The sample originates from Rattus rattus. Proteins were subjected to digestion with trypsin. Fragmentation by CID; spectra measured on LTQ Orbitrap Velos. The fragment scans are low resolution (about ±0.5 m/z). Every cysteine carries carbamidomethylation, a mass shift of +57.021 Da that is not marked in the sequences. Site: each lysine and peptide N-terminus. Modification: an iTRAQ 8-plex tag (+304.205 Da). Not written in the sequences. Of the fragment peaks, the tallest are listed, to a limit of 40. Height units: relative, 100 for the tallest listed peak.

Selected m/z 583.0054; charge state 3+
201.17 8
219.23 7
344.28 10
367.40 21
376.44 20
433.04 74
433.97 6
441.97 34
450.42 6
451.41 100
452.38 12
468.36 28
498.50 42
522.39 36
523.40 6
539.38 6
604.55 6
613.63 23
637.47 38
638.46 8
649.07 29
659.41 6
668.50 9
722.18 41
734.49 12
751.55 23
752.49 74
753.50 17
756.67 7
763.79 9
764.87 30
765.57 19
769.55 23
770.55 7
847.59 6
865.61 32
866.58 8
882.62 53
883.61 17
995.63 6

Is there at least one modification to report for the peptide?
The answer is no.

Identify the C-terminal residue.
Lysine [K].

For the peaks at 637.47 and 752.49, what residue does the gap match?
The match is aspartate (D): gap 115.02, residue mass 115.03.

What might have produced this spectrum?
YVTTILDDAK
Estimated confidence: 99%

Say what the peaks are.
433.04 = b5-H2O++ or y5++ | 441.97 = b5++ | 451.41 = y1 | 452.38 = y1 isotope | 468.36 = b1 | 498.50 = b6++ | 522.39 = y2 | 523.40 = y2 isotope | 539.38 = a2 | 604.55 = b8-H2O++ | 613.63 = b8++ | 637.47 = y3 | 638.46 = y3 isotope | 649.07 = b9++ | 668.50 = b3 | 734.49 = y4-H2O | 751.55 = b4-H2O | 752.49 = y4 | 753.50 = y4 isotope | 769.55 = b4 | 770.55 = b4 isotope | 847.59 = y5-H2O | 865.61 = y5 | 866.58 = y5 isotope | 882.62 = b5 | 883.61 = b5 isotope | 995.63 = b6

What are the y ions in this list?
y1, y2, y3, y4 and y5.

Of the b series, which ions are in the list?
b1, b3, b4, b5, b6, b8 and b9.